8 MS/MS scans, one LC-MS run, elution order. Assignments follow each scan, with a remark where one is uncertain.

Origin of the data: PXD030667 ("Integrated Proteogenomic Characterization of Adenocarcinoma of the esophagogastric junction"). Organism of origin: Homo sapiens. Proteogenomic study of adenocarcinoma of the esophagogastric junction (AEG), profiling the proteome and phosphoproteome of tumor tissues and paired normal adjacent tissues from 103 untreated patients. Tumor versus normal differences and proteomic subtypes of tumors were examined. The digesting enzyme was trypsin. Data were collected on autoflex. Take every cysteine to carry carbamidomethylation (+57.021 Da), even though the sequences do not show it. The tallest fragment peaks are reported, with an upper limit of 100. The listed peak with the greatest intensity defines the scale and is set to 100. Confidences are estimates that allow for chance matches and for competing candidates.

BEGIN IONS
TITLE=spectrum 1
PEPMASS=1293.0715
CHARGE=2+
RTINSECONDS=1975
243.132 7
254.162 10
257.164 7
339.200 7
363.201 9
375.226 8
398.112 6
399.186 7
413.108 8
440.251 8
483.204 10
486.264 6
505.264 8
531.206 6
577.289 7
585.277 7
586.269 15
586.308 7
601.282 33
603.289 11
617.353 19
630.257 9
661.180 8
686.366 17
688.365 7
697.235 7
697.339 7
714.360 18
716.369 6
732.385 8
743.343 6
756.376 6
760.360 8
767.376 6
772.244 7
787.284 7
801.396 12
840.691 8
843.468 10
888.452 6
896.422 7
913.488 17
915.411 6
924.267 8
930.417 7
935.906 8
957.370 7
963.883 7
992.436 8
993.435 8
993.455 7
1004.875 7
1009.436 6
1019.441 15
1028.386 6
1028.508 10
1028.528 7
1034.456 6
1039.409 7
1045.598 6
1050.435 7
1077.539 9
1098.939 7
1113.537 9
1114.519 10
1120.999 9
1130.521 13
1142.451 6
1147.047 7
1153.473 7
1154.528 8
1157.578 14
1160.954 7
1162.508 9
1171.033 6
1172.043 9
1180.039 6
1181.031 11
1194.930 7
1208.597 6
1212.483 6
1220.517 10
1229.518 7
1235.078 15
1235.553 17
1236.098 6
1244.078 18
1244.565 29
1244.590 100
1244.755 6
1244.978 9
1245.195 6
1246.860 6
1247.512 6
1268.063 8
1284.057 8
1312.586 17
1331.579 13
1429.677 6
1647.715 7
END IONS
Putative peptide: KVEEDLKADEPSSEES(+79.97)DLEIDK
Assignment confidence: 60%
Lower-ranked matches: KVEEDLKADEPS(+79.97)SEESDLEIDK - 20%; KVEEDLKADEPSS(+79.97)EESDLEIDK - 20%
Neutral mass: 2584.128 Da
Explained peaks, assuming the first: 375.226: y3, 617.353: y5, 732.385: y6, 1050.435: y18++, 486.264: b4, 601.282: b5, 714.360: b6, 913.488: b8, 1028.528: b9, 1157.578: b10, 1162.508: b20++, 801.396: y7-H3PO4, 1130.521: y20-H3PO4++, 1180.039: y21-H3PO4++, 1220.517: y21-NH3++, 339.200: b3-H2O, 697.339: b6-NH3, 935.906: b17-H3PO4++, 992.436: b18-H3PO4++, 1113.537: b20-H3PO4++, 1171.033: b21-H3PO4++, 1244.078: precursor-H3PO4++, 1284.057: precursor-H2O++

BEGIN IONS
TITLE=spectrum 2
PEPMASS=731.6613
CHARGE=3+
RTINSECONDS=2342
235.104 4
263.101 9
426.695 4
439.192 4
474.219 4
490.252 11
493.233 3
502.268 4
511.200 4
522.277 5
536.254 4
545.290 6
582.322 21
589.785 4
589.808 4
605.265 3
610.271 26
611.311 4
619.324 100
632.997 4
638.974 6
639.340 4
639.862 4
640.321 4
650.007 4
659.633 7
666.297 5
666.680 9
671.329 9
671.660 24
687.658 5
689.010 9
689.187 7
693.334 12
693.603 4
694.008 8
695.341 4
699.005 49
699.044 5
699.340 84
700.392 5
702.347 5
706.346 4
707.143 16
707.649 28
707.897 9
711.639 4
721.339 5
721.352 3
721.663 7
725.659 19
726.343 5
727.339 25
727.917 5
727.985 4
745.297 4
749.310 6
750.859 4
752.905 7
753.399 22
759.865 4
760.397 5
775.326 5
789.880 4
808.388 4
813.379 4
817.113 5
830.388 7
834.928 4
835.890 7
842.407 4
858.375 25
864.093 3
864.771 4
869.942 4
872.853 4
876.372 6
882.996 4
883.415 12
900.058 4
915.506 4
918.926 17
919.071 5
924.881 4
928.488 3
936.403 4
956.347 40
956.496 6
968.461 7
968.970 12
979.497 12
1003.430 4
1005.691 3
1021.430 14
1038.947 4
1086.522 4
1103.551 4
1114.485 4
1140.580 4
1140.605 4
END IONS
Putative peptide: T(+79.97)PKDS(+79.97)PGIPPSANAHQLFR
Assignment confidence: 90%
PTMs: phosphorylation on T1 and phosphorylation on S5
Cleavages seen: 9 of 18
Protein's organism: Homo sapiens
Neutral mass: 2191.962 Da
Explained peaks: 700.392: y5, 956.496: y8, 522.277: y9++, 1140.580: y10, 619.324: y11++, 752.905: y14++, 638.974: y17+++, 671.329: y18+++, 689.187: b5, 956.347: b8, 936.403: b17++, 745.297: b7-H3PO4, 858.375: b8-H3PO4, 699.005: precursor-H3PO4+++, 725.659: precursor-H2O+++, 699.340: precursor-H3PO4+++ 13C

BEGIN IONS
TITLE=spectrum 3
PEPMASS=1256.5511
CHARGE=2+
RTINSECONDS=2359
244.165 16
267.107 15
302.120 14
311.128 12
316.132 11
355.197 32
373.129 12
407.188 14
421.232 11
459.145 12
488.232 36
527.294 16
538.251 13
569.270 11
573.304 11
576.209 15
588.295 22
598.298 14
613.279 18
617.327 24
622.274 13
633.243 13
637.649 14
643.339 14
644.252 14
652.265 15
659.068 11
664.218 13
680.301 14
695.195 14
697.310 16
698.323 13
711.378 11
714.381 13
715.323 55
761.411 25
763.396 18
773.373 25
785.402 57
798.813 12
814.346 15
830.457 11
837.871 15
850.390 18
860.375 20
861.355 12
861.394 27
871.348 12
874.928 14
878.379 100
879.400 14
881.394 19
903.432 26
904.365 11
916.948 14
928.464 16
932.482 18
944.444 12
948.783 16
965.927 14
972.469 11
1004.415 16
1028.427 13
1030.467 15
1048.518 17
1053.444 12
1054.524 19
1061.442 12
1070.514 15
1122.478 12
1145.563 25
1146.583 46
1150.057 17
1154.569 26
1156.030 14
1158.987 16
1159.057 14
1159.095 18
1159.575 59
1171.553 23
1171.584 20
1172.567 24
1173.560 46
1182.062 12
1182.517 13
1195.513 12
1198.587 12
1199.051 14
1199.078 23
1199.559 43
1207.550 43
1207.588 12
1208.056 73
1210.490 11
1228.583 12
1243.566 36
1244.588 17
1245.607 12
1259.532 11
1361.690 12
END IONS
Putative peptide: EVQDKDYPLT(+79.97)PPPS(+79.97)PTVDEPK
Assignment confidence: 90%
PTMs: phosphorylation on T10 and phosphorylation on S14
Cleavages seen: 6 of 20
Protein's organism: Homo sapiens
Neutral mass: 2511.088 Da
Explained peaks: 244.165: y2, 488.232: y4, 785.402: y7, 1243.566: y11, 622.274: y11++, 715.323: b6, 878.379: b7, 355.197: y3-H2O, 1048.518: y10-H3PO4, 1145.563: y11-H3PO4, 613.279: y11-H2O++, 850.390: y15-H3PO4++, 697.310: b6-H2O, 860.375: b7-H2O, 861.355: b7-NH3, 1070.514: b9-H2O, 1171.553: b10-H3PO4, 904.365: b15-NH3++, 1004.415: b17-NH3++, 1061.442: b18-H2O++, 1207.550: precursor-H3PO4++, 407.188: internal KDY, 1208.056: precursor-H3PO4++ 13C

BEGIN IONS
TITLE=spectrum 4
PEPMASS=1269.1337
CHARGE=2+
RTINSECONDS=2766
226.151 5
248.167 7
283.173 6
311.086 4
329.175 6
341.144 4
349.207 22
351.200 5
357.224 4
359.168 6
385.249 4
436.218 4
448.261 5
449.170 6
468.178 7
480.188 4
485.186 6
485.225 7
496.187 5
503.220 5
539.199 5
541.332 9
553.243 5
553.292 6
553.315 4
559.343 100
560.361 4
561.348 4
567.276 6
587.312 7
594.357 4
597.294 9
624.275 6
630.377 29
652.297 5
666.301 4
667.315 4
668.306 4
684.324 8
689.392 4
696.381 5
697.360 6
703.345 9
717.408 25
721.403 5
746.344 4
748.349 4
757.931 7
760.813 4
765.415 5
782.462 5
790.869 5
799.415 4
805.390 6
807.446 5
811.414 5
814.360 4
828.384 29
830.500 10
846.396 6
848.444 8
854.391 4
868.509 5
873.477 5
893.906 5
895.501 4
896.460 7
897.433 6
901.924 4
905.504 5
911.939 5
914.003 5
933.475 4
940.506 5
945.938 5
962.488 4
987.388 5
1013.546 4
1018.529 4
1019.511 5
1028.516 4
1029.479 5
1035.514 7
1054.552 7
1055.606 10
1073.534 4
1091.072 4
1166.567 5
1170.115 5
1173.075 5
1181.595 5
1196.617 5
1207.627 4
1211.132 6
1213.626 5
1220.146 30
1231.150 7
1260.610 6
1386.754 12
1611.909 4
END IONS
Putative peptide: TGQAGSLSGS(+79.97)PKPFSPQLSAPITTK
Assignment confidence: 50%
Lower-ranked matches: T(+79.97)GQAGSLSGSPKPFSPQLSAPITTK - 20%; TGQAGSLS(+79.97)GSPKPFSPQLSAPITTK - 15%
Protein's organism: Homo sapiens
Neutral mass: 2536.253 Da
Explained peaks, assuming the first: 349.207: y3, 559.343: y5, 630.377: y6, 717.408: y7, 830.500: y8, 1055.606: y10, 1386.754: y13, 757.931: y14++, 1611.909: y15, 1018.529: y19++, 854.391: b17++, 541.332: y5-H2O, 1181.595: y23-NH3++, 341.144: b4-NH3, 597.294: b7-H2O, 684.324: b8-H2O, 828.384: b10-H3PO4, 805.390: b17-H3PO4++, 901.924: b18-H2O++, 945.938: b19-NH3++, 1029.479: b21-H2O++, 1220.146: precursor-H3PO4++, 1260.610: precursor-NH3++

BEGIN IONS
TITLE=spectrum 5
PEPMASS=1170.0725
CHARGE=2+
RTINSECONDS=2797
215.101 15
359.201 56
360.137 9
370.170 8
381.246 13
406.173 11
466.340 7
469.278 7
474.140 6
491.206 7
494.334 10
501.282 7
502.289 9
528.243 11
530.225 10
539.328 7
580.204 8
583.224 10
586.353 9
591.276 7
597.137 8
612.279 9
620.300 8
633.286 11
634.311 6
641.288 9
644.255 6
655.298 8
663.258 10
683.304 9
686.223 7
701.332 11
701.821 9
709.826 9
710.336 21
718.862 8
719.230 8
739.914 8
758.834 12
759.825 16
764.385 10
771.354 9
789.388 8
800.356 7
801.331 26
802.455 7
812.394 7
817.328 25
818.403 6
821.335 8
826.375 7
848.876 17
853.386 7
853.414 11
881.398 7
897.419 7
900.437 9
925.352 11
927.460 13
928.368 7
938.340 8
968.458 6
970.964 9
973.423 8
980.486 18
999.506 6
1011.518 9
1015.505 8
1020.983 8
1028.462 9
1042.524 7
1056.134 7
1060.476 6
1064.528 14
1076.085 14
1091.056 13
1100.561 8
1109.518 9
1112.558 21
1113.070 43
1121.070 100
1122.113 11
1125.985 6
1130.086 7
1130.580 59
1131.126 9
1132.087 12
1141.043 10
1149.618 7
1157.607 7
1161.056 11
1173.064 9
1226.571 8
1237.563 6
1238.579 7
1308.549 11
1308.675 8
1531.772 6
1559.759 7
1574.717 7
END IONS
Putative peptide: LGLPLLTDCAQPSRPHGS(+79.97)PSR
Assignment confidence: 98%
PTMs: phosphorylation on S18
Cleavages seen: 9 of 20
Protein's organism: Homo sapiens
Neutral mass: 2338.130 Da
Explained peaks: 359.201: y3, 583.224: y5, 817.328: y7, 973.423: y8, 1060.476: y9, 758.834: y13++, 1028.462: y18++, 381.246: b4, 494.334: b5, 709.826: y13-H3PO4++, 1064.528: y20-H3PO4++, 1121.070: precursor-H3PO4++, 1161.056: precursor-H2O++

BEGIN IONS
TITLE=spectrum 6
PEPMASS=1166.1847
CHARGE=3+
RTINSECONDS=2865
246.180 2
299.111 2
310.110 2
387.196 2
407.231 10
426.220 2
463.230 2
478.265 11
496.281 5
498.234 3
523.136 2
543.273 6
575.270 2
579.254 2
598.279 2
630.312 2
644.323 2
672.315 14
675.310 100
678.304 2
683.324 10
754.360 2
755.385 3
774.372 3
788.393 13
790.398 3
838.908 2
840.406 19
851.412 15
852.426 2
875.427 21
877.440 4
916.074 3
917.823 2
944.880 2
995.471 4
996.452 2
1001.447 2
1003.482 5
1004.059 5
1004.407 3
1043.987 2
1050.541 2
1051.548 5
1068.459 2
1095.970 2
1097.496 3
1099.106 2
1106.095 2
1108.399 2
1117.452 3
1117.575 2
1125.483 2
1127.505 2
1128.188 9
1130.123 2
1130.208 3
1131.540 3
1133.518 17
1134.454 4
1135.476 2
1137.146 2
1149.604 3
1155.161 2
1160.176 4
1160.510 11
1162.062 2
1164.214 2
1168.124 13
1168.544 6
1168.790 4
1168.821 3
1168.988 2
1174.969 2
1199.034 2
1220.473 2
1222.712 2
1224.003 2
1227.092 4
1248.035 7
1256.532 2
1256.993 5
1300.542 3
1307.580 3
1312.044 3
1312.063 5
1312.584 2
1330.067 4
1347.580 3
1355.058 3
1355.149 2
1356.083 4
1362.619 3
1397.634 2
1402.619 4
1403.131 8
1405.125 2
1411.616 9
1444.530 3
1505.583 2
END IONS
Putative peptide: KGEEVEPAPIVDSGTVSDQDS(+79.97)CLQSLPDCGVK
Assignment confidence: 60%
Lower-ranked matches: KGEEVEPAPIVDSGTVS(+79.97)DQDSCLQSLPDCGVK - 20%; KGEEVEPAPIVDS(+79.97)GTVSDQDSCLQSLPDCGVK - 5%
Protein's organism: Homo sapiens
Neutral mass: 3495.532 Da
Explained peaks, assuming the first: 246.180: y2, 463.230: y4, 675.310: y6, 788.393: y7, 875.427: y8, 1003.482: y9, 1224.003: y22++, 543.273: b5, 672.315: b6, 840.406: b8, 1050.541: b10, 1149.604: b11, 1411.616: b26++, 1125.483: y21-H3PO4++, 1356.083: y25-NH3++, 1362.619: b26-H3PO4++, 1402.619: b26-H2O++, 644.323: a6, 1133.518: precursor-H3PO4+++, 1160.176: precursor-H2O+++, 1160.510: precursor-NH3+++, 1403.131: b26-H2O++ 13C

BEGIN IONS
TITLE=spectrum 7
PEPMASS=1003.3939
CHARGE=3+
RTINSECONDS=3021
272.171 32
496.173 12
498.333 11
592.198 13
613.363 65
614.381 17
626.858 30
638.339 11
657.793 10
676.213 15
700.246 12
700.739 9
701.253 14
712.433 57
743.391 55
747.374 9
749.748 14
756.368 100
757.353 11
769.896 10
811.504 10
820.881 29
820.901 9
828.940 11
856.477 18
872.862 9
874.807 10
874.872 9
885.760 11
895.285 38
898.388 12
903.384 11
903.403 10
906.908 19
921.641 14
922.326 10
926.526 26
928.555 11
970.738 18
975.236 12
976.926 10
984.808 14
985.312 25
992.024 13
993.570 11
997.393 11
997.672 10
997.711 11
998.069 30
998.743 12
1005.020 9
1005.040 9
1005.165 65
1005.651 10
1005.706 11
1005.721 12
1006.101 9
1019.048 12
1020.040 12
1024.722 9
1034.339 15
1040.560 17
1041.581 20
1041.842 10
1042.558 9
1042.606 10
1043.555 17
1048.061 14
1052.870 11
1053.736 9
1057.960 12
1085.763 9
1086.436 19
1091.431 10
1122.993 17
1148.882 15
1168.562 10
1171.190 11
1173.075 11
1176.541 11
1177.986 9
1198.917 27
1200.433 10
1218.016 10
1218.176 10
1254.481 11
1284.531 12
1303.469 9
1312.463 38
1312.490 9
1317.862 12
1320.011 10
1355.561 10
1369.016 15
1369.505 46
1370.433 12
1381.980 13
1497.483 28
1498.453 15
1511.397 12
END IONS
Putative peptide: HSTS(+79.97)GTDEGEDGDEPDDGSNDVVDLLPR
Assignment confidence: 30%
Lower-ranked matches: HS(+79.97)TSGTDEGEDGDEPDDGSNDVVDLLPR - 30%; HSTSGT(+79.97)DEGEDGDEPDDGSNDVVDLLPR - 15%; HST(+79.97)SGTDEGEDGDEPDDGSNDVVDLLPR - 10%
Protein's organism: Homo sapiens
Neutral mass: 3007.160 Da
Explained peaks, assuming the first: 272.171: y2, 498.333: y4, 613.363: y5, 712.433: y6, 811.504: y7, 926.526: y8, 1040.560: y9, 756.368: y14++, 820.901: y15++, 906.908: y17++, 895.285: b8, 1497.483: b14, 984.808: b19++, 1041.842: b20++, 1148.882: b22++, 1312.463: b25++, 1369.016: b26++, 747.374: y14-H2O++, 898.388: y17-NH3++, 700.246: b14-H3PO4++, 1303.469: b25-H2O++, 1320.011: b26-H3PO4++, 970.738: precursor-H3PO4+++, 997.393: precursor-H2O+++, 997.711: precursor-NH3+++, 985.312: b19++ 13C

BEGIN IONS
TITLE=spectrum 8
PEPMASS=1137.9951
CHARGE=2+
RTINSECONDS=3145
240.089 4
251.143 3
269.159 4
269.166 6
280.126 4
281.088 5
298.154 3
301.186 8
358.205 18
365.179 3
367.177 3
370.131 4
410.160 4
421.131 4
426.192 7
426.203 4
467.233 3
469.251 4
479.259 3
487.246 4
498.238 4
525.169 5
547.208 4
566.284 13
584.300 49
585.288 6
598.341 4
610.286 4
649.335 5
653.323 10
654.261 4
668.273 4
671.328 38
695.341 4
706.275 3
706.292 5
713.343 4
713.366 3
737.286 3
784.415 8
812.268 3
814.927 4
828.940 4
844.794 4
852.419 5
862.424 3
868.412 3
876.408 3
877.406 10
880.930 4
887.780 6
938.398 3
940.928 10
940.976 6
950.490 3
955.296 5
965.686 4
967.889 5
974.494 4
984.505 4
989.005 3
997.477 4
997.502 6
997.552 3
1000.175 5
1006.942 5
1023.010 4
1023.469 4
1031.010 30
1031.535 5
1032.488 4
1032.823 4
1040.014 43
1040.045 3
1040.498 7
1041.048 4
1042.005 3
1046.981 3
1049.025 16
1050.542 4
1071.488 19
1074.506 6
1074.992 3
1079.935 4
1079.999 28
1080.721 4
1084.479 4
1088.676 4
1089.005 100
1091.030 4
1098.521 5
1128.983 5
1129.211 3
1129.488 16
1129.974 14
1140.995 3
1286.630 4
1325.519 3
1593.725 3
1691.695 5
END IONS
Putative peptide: NS(+79.97)LESISS(+79.97)IDRELSPEGPGK
Assignment confidence: 90%
Lower-ranked matches: NS(+79.97)LESIS(+79.97)SIDRELSPEGPGK - 5%
PTMs: phosphorylation on S2 and phosphorylation on S8
Cleavages seen: 10 of 19
Protein's organism: Homo sapiens
Neutral mass: 2273.976 Da
Explained peaks, assuming the first: 301.186: y3, 358.205: y4, 487.246: y5, 584.300: y6, 671.328: y7, 784.415: y8, 649.335: y12++, 876.408: y16++, 940.928: y17++, 997.477: y18++, 1691.695: b14, 566.284: y6-H2O, 653.323: y7-H2O, 426.203: b4-H3PO4, 706.275: b6-H2O, 713.343: b7-H3PO4, 737.286: b12-H2O++, 1593.725: b14-H3PO4, 1089.005: precursor-H3PO4++, 1128.983: precursor-H2O++, 1129.488: precursor-NH3++, 281.088: internal S(+79.97)L